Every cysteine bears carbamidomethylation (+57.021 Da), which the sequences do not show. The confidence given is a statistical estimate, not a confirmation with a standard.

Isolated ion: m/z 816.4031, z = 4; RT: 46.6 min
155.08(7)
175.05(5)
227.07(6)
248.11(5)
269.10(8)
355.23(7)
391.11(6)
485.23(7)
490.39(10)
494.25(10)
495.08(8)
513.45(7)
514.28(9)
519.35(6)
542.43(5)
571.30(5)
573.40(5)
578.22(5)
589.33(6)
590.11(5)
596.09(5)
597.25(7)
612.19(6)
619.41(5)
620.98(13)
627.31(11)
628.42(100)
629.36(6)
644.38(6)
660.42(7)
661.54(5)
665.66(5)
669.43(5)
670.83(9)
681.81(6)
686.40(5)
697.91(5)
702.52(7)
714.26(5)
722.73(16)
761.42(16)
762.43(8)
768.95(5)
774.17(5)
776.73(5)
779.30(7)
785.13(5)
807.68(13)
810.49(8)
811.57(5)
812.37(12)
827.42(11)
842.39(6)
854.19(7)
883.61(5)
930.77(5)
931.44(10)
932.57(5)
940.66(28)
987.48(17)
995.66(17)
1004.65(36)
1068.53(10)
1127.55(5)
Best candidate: IGATKDGAIQAIAHESGSGDQPGGGPETAVNQTK - 90%
Mods: none
Theoretical neutral mass: 3261.5862 Da
Precursor mass error: -0.9 ppm
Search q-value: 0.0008
Protein: Xanthine dehydrogenase family protein molybdopterin-binding subunit (N4G62_18065, A0ABU5LVH9)
Position in protein: 295-328
Neutral mass: 3261.583 Da
Stretches of unproven order: I1-I9, Q10-A11, I12-D20, P22-G25, P26-E27, N31-Q32, T33-K34
Peak identities: 248.11 y2, 490.39 y4, 494.25 y9++, 514.28 b11++, 571.30 y5-H2O, 589.33 y5, 627.31 b20+++, 628.42 y13++, 660.42 y6, 686.40 a8, 761.42 y7, 762.43 y7 M+1, 810.49 b9-NH3, 811.57 b9-NH3 M+1, 827.42 b9, 931.44 b20-H2O++ or y29+++, 940.66 b20++, 987.48 y9, 995.66 b21-H2O++, 1004.65 b21++

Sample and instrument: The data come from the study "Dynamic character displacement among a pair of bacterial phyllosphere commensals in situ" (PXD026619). The study covers Rhizobium sp. Leaf68 and Sphingomonas sp. Leaf257. Cell pellets lysed in urea with sonication, reduced, alkylated, trypsin digested, C18 desalted; analysed by nanoUPLC on Orbitrap Fusion Tribrid, 3% ACN/0.1% FA resolubilization. Protein cleavage by trypsin. Instrument and fragmentation method: Orbitrap Fusion, HCD. Fragment tolerance: 0.5 m/z.